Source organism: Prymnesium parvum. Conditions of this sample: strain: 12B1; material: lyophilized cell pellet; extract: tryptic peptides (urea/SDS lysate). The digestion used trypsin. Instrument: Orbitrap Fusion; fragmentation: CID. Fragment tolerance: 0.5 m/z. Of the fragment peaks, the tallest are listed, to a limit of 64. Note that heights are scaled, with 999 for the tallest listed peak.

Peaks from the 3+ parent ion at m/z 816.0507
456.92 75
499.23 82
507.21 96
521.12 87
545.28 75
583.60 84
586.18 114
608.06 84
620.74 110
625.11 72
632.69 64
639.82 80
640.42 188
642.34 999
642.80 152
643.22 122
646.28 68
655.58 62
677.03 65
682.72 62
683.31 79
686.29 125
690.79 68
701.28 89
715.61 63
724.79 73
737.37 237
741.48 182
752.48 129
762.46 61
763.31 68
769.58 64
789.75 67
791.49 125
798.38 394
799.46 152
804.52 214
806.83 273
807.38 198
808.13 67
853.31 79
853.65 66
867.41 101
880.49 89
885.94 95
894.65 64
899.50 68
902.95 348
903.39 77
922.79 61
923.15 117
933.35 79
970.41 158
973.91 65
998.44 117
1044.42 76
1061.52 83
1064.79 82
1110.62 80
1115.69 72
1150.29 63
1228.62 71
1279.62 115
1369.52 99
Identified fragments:
b5	507.21
y5	545.28
y11++	620.74
y6	642.34
b14++	724.79
y7	741.48
b8	752.48
b16++	853.31
b17++	902.95
y18++	970.41
y9	998.44
y20++	1064.79
y10-NH3	1110.62
Top candidate: GTC[Carbamidomethyl]STTSGNPKDLEEQVPNANVK
Confidence: secure
Mods: carbamidomethylation on C3; Elemental formula: C99H164N30O40S; Precursor error: -5.7 ppm; Bonds covered: 8 of 22; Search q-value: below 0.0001; Protein: cellulose 1,4-beta-cellobiosidase (non-reducing end) (AB1Y20_002303, A0AB34JAQ8); Species: Prymnesium parvum; Neutral mass: 2445.130 Da; Order not shown by the fragments: G1-C3, S4-T5, T6-G8, N9-D12, L13-E14, E15-Q16, N19-K23